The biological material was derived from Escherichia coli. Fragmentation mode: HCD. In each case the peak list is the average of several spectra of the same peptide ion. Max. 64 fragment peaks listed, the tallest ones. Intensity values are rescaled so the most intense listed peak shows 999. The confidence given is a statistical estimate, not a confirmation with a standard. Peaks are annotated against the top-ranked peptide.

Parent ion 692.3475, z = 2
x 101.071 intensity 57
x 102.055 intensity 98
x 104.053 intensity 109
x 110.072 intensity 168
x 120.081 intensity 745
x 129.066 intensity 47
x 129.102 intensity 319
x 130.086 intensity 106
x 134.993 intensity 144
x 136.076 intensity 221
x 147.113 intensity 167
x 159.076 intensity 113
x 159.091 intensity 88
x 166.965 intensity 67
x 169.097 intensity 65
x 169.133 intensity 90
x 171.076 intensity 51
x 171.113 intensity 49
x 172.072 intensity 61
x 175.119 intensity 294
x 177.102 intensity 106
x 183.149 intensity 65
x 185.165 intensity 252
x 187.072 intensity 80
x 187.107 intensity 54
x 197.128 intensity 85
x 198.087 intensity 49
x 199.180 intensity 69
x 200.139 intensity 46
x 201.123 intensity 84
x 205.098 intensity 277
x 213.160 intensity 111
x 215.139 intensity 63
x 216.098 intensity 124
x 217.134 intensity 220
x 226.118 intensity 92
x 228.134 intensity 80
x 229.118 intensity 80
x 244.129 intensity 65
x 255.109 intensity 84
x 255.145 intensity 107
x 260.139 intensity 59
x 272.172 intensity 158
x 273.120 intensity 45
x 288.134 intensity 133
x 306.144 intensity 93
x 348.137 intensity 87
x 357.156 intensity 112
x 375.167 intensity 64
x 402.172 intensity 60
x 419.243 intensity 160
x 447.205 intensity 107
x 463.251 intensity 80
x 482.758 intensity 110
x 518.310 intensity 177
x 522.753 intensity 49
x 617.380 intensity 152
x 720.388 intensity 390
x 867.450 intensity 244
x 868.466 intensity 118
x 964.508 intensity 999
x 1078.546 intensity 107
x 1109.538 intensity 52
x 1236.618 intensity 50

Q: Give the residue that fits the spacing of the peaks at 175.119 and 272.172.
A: gap=97.053; residue=proline (P); residue mass=97.053

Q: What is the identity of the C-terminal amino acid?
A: R = arginine.

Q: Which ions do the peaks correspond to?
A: 120.081 immonium F, 159.076 int GT, 175.119 y1, 177.102 a2, 198.087 int TN-H2O, 205.098 b2, 216.098 int TN, 255.109 int GTN-H2O, 255.145 y2-NH3, 272.172 y2, 273.120 int GTN, 288.134 b3-H2O, 306.144 b3, 348.137 int PFC, 419.243 y3, 447.205 int PFCV, 482.758 y8 2+, 518.310 y4, 617.380 y5, 720.388 y6, 867.450 y7, 868.466 y7 13C, 964.508 y8, 1078.546 y9, 1236.618 y11

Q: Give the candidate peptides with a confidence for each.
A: FGTNPFCVVFPR (secure)

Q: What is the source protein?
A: Hydroxycarboxylate dehydrogenase B (hcxB, P30178), residues 160 to 171.